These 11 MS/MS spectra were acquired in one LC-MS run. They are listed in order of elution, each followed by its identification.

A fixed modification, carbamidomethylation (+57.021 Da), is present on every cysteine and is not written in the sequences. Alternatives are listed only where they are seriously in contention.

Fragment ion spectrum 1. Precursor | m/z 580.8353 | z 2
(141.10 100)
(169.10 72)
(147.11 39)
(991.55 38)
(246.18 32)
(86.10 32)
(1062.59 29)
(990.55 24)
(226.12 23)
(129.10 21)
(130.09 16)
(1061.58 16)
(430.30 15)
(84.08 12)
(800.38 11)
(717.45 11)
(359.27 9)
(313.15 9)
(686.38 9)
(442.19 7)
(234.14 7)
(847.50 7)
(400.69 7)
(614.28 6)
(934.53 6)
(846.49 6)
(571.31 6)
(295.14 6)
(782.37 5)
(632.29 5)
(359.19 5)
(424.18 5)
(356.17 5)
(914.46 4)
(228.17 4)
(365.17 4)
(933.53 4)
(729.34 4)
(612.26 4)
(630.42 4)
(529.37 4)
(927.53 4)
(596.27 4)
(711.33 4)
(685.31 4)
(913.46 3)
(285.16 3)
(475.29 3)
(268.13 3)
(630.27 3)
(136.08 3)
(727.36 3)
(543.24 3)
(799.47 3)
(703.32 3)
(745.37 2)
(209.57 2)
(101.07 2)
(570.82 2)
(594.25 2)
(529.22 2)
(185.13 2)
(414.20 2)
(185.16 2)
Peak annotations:
y1	147.11
y2	234.14
y4	475.29
b6	686.38
b7	799.47
b8	927.53
y1-H2O	129.10
y1-NH3	130.09
immonium K-NH3	84.08
immonium L/I	86.10
immonium Q	101.07
Likeliest peptide: RSITLDLQSK, probability 90%
Formula: C49H89N15O17

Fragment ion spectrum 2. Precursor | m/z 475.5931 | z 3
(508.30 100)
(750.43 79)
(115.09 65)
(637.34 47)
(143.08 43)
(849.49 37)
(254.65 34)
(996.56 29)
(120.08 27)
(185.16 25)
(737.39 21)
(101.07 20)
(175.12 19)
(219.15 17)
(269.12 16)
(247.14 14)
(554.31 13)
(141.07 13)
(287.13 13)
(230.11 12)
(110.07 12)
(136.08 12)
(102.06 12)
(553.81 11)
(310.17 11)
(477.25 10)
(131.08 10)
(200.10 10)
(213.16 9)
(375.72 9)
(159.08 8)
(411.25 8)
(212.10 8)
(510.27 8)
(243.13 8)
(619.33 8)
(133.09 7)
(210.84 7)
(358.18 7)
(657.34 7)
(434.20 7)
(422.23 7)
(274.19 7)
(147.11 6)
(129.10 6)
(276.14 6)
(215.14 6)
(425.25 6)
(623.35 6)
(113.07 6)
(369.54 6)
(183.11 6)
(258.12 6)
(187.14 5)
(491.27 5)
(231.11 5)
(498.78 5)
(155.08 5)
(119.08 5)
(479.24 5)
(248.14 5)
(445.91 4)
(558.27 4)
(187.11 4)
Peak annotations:
y1	175.12
y2	274.19
y3	411.25
y4	508.30
y4 2+	254.65
y5	637.34
y6	750.43
y6 2+	375.72
y7	849.49
y7 2+	425.25
y8	996.56
y8 2+	498.78
b2	143.08
b3	200.10
y4-NH3	491.27
y5-H2O	619.33
y5-H2O 2+	310.17
y9-H2O 2+	553.81
y9-NH3 2+	554.31
b6-H2O	558.27
b7-H2O	657.34
a2	115.09
internal GT-CO	131.08
internal GT-H2O	141.07
internal GT	159.08
internal VI-CO	185.16
internal TQ-H2O	212.10
internal VI	213.16
internal IE-CO	215.14
internal FV-CO	219.15
internal TQ	230.11
internal IE	243.13
internal FV	247.14
internal QF-CO	248.14
internal GTQ-H2O	269.12
internal QF	276.14
internal GTQ	287.13
internal GTQF	434.20
immonium Q	101.07
immonium E	102.06
immonium H	110.07
immonium F	120.08
Likeliest peptide: AAGTQFVIEPHVR, probability 99%
Formula: C64H101N19O18

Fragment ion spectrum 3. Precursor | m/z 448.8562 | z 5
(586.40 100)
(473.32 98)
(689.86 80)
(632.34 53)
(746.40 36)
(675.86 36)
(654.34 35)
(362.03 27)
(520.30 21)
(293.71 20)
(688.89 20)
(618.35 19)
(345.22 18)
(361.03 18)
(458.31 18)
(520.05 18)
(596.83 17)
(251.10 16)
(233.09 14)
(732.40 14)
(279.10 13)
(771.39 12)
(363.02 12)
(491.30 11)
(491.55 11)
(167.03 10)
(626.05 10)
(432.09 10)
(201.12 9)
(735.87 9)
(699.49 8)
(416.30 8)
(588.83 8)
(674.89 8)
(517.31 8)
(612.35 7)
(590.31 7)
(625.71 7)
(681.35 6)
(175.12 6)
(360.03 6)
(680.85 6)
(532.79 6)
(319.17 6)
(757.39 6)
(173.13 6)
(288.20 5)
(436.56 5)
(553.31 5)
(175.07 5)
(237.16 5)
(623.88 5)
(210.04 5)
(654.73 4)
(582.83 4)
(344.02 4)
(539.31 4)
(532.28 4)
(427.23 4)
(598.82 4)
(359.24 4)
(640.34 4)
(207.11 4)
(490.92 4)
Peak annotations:
y3	416.30
y4	473.32
y4 2+	237.16
y5	586.40
y5 2+	293.71
y6	699.49
y16 3+	625.71
y17 3+	654.73
b2	279.10
b12 2+	735.87
b12 3+	490.92
b13 2+	771.39
a2	251.10
y16 3+ isotope	626.05
Likeliest peptide: YDSLDRPLRPEQAILGLRK, probability 90%
Formula: C99H166N30O29

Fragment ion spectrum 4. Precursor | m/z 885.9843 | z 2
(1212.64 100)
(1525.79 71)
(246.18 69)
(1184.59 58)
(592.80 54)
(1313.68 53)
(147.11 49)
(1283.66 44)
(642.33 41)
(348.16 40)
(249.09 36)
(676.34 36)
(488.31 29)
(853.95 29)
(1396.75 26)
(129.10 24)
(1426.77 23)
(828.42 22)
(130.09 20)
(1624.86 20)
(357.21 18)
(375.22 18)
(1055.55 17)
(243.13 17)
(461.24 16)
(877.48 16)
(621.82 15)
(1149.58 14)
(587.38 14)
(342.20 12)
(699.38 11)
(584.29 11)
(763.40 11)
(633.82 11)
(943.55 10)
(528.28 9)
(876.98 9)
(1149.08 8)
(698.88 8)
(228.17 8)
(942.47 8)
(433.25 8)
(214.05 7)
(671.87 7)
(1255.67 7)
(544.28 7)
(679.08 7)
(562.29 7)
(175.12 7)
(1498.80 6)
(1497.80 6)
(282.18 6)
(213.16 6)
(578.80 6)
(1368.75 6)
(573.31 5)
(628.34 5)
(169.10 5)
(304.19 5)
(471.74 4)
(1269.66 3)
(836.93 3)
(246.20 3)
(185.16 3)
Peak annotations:
y1	147.11
y2	246.18
y3	375.22
y4	488.31
y5	587.38
y8	943.55
y11 2+	671.87
b7	828.42
b8	942.47
b8 2+	471.74
b9	1055.55
b9 2+	528.28
b10	1184.59
b10 2+	592.80
b11	1283.66
b11 2+	642.33
b12	1396.75
b12 2+	698.88
b13	1525.79
b13 2+	763.40
b14	1624.86
y1-H2O	129.10
y1-NH3	130.09
y2-H2O	228.17
y3-H2O	357.21
b2-H2O	169.10
b3-H2O	282.18
b10-NH3 2+	584.29
b11-NH3 2+	633.82
a11	1255.67
a12	1368.75
a13	1497.80
precursor-H2O 2+	876.98
internal VL-CO	185.16
internal VL	213.16
internal LE	243.13
internal LEV	342.20
b12 2+ isotope	699.38
precursor-H2O 2+ isotope	877.48
a13 isotope	1498.80
Likeliest peptide: VSLERQDNLEVLEVK, probability 99%
Formula: C76H131N21O27

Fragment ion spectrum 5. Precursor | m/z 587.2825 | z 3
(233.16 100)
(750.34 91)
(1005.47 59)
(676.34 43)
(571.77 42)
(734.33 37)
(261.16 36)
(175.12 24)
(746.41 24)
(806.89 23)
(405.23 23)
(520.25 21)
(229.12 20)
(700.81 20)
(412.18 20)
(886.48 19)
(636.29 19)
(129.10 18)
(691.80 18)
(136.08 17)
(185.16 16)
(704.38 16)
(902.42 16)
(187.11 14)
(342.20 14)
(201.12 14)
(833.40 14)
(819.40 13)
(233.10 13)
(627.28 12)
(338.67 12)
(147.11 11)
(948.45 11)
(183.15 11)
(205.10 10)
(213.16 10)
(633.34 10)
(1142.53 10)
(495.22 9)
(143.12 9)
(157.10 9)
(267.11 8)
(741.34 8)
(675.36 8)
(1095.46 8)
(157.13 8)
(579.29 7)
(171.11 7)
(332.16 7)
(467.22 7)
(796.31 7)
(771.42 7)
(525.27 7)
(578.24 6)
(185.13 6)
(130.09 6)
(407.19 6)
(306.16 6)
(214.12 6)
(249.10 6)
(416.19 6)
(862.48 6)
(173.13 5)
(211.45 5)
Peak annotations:
y1	175.12
y2	306.16
y3	405.23
y4	520.25
y5	633.34
y6	704.38
y7	819.40
y8	948.45
y9	1005.47
y10	1142.53
y10 2+	571.77
y11 2+	636.29
y12 2+	700.81
y13 2+	750.34
y14 2+	806.89
b2	261.16
y11-H2O 2+	627.28
y12-H2O 2+	691.80
y13-H2O 2+	741.34
a2	233.16
internal AL-CO	157.13
internal AL	185.13
internal LV-CO	185.16
internal VE-CO	201.12
internal LV	213.16
internal VE	229.12
internal EH-H2O	249.10
internal EH	267.11
internal LVE	342.20
internal VEEH	495.22
Likeliest peptide: FLVEEHGEDALDVMR, probability 99%
Formula: C76H118N20O26S
Likely interfering peptide: TMVITPTQPLPPGSYR (3+), giving b2 233.10, b3 332.16, y5 579.29, y6 676.34, y8 886.48

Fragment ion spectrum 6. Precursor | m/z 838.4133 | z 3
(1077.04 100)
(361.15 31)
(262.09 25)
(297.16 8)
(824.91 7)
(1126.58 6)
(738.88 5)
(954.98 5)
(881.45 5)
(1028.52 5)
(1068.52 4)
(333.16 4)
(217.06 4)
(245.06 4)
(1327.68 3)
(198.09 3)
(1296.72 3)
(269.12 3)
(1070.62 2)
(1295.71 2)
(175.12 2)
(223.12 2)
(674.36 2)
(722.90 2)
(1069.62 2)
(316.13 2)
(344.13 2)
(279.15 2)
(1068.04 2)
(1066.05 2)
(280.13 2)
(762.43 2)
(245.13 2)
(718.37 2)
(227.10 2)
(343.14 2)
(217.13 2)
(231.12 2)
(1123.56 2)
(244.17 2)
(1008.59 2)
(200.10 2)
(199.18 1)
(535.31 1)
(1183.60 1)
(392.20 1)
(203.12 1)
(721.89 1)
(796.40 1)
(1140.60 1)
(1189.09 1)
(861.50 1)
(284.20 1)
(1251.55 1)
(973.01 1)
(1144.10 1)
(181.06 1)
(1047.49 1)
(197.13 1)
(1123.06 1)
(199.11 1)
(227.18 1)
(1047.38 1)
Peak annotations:
y1	175.12
y6	762.43
y7	861.50
y11 2+	674.36
y12 2+	738.88
y13 2+	796.40
y14 2+	824.91
y15 2+	881.45
y16 2+	954.98
y17 2+	1028.52
y18 2+	1077.04
y18 3+	718.37
y19 2+	1126.58
y20 2+	1183.60
b2	262.09
b3	361.15
y18-H2O 2+	1068.04
b2-CH4SO	198.09
b2-NH3	245.06
b3-CH4SO	297.16
b3-H2O	343.14
b3-NH3	344.13
a3	333.16
internal VP	197.13
internal QA	200.10
internal PF-CO	217.13
internal PF	245.13
internal PFF	392.20
Likeliest peptide: M[+15.9949]NVPFFLGDESRNEVFLQQAR, probability 99%
Formula: C111H169N31O34S

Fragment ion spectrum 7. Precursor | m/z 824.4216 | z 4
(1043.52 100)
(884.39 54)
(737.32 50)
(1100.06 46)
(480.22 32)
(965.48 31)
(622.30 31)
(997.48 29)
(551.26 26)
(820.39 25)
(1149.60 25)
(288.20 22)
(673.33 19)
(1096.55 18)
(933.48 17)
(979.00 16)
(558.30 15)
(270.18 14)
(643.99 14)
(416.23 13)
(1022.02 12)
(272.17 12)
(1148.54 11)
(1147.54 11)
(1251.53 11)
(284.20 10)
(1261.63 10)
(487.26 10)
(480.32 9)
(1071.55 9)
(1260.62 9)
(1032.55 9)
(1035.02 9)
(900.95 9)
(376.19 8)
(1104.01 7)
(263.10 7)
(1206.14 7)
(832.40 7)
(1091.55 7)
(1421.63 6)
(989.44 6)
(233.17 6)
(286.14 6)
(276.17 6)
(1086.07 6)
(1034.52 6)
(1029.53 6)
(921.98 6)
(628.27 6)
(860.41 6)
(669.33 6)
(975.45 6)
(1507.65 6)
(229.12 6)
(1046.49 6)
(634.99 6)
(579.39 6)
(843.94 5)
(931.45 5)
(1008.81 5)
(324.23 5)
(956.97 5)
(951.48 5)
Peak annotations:
y2	276.17
y4	480.22
y5	551.26
y6	622.30
y7	737.32
y8	884.39
y9	997.48
y10	1096.55
b5	480.32
b6	579.39
b18 2+	921.98
b19 2+	979.00
b20 2+	1043.52
b21 2+	1100.06
b22 2+	1149.60
b23 2+	1206.14
y4-CH4SO	416.23
y5-CH4SO	487.26
y6-CH4SO	558.30
y7-CH4SO	673.33
y8-CH4SO	820.39
y9-CH4SO	933.48
y10-CH4SO	1032.55
b20-H2O 2+	1034.52
b20-NH3 2+	1035.02
b21-NH3 2+	1091.55
internal LD	229.12
internal FD	263.10
internal LVG	270.18
internal GLD	286.14
internal PLL	324.23
internal LFD	376.19
Likeliest peptide: GVPLLVGNIGHHTFGLDDNEIVLFDAAGM[+15.9949]TR, probability 90%
Formula: C146H228N40O45S

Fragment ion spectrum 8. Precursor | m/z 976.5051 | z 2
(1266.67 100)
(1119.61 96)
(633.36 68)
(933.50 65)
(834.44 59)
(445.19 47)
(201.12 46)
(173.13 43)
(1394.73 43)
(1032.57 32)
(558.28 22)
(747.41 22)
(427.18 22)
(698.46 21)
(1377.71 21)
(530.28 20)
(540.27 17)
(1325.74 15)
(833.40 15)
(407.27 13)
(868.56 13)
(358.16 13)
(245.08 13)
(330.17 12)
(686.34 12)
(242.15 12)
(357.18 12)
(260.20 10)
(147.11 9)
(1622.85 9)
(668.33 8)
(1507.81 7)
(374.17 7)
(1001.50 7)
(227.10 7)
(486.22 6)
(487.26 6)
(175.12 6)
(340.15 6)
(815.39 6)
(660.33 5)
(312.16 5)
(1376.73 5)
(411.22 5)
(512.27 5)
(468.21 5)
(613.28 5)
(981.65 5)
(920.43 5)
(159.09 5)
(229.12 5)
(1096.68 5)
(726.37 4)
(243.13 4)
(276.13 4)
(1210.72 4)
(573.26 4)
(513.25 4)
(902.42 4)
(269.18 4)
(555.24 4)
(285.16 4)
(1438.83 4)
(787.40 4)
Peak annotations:
y1	147.11
y2	260.20
y3	407.27
y5	633.36
y6	747.41
y7	834.44
y8	933.50
y9	1032.57
y10	1119.61
y11	1266.67
y12	1394.73
y13	1507.81
y14	1622.85
b2	201.12
b3	330.17
b4	445.19
b5	558.28
b6	686.34
b7	833.40
b8	920.43
y12-H2O	1376.73
y12-NH3	1377.71
b3-H2O	312.16
b4-H2O	427.18
b5-H2O	540.27
b6-H2O	668.33
b7-H2O	815.39
b8-H2O	902.42
b9-H2O	1001.50
a2	173.13
a5	530.28
internal PE	227.10
internal DL	229.12
internal LQ	242.15
internal LE	243.13
internal ED	245.08
internal QF	276.13
internal LED-H2O	340.15
internal DLQ	357.18
internal LED	358.16
internal PEF	374.17
internal EDLQ	486.22
internal PEFL	487.26
Likeliest peptide: SLEDLQFSVVSNPEFLK, probability 99%
Formula: C89H138N20O29

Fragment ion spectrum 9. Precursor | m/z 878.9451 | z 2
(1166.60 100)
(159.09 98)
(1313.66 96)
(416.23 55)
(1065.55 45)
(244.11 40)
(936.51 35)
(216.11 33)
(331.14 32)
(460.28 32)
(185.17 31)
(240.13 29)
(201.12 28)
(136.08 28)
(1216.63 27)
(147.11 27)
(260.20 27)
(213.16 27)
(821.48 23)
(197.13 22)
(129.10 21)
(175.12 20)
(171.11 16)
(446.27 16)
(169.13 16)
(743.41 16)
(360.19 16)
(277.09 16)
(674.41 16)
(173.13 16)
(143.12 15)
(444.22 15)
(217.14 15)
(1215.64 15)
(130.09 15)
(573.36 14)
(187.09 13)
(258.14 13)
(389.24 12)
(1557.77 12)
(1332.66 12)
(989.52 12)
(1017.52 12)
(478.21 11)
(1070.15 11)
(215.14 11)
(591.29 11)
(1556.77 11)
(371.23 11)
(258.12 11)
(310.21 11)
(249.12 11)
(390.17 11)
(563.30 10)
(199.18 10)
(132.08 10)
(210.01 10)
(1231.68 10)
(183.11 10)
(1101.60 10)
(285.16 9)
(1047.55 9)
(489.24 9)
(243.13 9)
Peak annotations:
y1	147.11
y2	260.20
y3	389.24
y4	460.28
y5	573.36
y6	674.41
y7	821.48
y8	936.51
y9	1065.55
y10	1166.60
y11	1313.66
y13	1556.77
b2	201.12
b3	258.14
b5	591.29
y1-H2O	129.10
y1-NH3	130.09
y3-H2O	371.23
b2-H2O	183.11
b3-H2O	240.13
a2	173.13
a5	563.30
internal TL-H2O	197.13
internal TL	215.14
internal GW-CO	216.11
internal EL	243.13
internal GW	244.11
internal FT	249.12
internal SGW	331.14
internal SGWF	478.21
immonium W	159.09
y13 isotope	1557.77
Likeliest peptide: LSGWFTEDFTLAELK, probability 99%
Formula: C83H121N17O25

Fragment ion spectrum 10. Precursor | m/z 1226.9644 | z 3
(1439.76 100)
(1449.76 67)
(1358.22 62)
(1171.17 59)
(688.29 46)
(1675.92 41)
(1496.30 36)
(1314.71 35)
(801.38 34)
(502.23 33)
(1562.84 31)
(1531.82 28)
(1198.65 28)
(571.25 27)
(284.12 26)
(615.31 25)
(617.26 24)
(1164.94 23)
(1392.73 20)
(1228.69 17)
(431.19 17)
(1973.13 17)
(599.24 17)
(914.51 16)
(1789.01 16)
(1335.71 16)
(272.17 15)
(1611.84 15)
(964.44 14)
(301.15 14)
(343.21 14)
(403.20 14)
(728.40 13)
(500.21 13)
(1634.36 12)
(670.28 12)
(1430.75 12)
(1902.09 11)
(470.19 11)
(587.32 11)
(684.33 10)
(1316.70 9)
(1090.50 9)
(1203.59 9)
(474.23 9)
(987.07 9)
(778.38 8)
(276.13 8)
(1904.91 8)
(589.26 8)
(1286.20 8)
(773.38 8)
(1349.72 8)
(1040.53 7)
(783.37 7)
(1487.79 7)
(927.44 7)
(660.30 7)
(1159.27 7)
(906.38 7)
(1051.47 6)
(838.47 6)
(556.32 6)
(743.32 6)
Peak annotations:
y2	272.17
y3	343.21
y5	556.32
y7	728.40
y9	914.51
y12	1198.65
y13	1335.71
y14	1392.73
y15	1449.76
y16	1562.84
y17	1675.92
y17 2+	838.47
y18	1789.01
y19	1902.09
y20	1973.13
y20 2+	987.07
y24 2+	1171.17
y25 2+	1228.69
y26 2+	1286.20
y27 2+	1314.71
y28 2+	1358.22
y29 2+	1439.76
y30 2+	1496.30
y31 2+	1531.82
y35 3+	1164.94
b3	284.12
b5	470.19
b6	617.26
b7	688.29
b8	801.38
b9	964.44
b10	1051.47
y28-NH3 2+	1349.72
y29-H2O 2+	1430.75
y30-NH3 2+	1487.79
b6-H2O	599.24
b7-H2O	670.28
b8-H2O	783.37
a6	589.26
a7	660.30
a8	773.38
internal GFA	276.13
internal PEGF	431.19
internal PEGFA	502.23
internal PEGFAI	615.31
Likeliest peptide: DAPEGFAIYSGDDPTAVALILLGGHGNISVTANVAPR, probability 99%
Formula: C163H256N44O53

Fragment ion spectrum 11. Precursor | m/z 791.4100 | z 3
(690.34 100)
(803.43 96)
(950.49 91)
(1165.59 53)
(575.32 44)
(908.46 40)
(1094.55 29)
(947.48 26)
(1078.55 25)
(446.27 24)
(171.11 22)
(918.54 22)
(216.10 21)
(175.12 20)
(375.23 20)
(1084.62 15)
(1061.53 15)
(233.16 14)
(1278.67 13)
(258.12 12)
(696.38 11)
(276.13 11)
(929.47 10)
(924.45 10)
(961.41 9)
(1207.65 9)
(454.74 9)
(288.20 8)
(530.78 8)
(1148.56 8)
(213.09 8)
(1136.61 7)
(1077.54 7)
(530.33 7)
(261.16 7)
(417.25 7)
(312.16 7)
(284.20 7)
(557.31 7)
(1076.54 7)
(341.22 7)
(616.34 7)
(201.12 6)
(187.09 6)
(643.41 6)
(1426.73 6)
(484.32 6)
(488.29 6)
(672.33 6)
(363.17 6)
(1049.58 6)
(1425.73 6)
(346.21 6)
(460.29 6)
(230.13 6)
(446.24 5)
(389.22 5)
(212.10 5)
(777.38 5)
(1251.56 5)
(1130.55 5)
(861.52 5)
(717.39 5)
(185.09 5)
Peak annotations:
y1	175.12
y2	288.20
y3	375.23
y4	446.27
y5	575.32
y6	690.34
y7	803.43
y8	950.49
y9	1078.55
y10	1165.59
y11	1278.67
y12	1425.73
b2	171.11
b3	284.20
b4	341.22
b5	488.29
b6	616.34
b7	717.39
b9	947.48
b10	1094.55
b11	1207.65
y5-H2O	557.31
y6-H2O	672.33
y9-NH3	1061.53
y9-H2O 2+	530.78
y10-NH3	1148.56
b9-H2O	929.47
b10-H2O	1076.54
a5	460.29
internal LS	201.12
internal SQ	216.10
internal FL-CO	233.16
internal FL	261.16
internal FQ	276.13
internal SQF	363.17
internal QFL	389.22
internal LGFQ	446.24
b10-H2O isotope	1077.54
y12 isotope	1426.73
Likeliest peptide: AVLGFQTTEFLSQFLDEASLR, probability 99%
Formula: C108H166N26O34

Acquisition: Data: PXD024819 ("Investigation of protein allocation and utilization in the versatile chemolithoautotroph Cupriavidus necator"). Sample species: Cupriavidus necator H16. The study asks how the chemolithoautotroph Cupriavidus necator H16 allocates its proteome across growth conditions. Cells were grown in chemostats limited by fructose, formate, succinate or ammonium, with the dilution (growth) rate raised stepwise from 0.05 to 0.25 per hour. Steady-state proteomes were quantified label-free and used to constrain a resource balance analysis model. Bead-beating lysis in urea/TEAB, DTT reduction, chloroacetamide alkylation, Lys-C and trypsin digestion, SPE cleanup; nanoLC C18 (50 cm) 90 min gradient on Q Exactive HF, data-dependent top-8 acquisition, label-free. Experimental condition: strain: H16 (DSM 428); genome: GCA_000009285.2; material: whole cells; setting: chemostat steady state; medium: minimal medium, ammonium limitation (fructose carbon source); dilution rate: 0.25 per hour. Proteins were cut into peptides with trypsin. The instrument in this experiment was Q Exactive HF; ions were fragmented by HCD.